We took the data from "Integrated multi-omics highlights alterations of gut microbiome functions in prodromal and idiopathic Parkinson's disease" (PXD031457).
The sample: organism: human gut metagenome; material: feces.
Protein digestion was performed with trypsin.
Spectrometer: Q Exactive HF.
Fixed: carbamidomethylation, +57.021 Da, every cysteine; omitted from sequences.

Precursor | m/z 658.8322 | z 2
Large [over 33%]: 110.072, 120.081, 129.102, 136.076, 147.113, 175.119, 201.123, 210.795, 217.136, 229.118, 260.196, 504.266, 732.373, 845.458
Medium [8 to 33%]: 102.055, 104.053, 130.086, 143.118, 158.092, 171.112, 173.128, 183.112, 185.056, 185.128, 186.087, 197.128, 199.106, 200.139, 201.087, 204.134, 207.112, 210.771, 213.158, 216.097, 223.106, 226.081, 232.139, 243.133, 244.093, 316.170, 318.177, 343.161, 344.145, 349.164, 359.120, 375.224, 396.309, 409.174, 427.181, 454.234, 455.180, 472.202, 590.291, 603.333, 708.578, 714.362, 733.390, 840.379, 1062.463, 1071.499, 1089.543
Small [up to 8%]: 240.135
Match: LDNELEVEDLK, 0.99
Elemental formula: C56H93N13O23
Explained intensity: 43%
Cleavages seen: 9 of 10
Neutral mass: 1315.650 Da
Order not fixed by the main ion series: L1-D2
Matched peaks: 102.055 is immonium E, 129.102 is y1-H2O, 130.086 is y1-NH3, 147.113 is y1, 201.123 is a2, 229.118 is b2, 260.196 is y2, 343.161 is b3, 344.145 is internal VED, 359.120 is internal DNE, 375.224 is y3, 455.180 is b4-NH3, 472.202 is b4, 504.266 is y4, 603.333 is y5, 714.362 is y6-H2O, 732.373 is y6, 845.458 is y7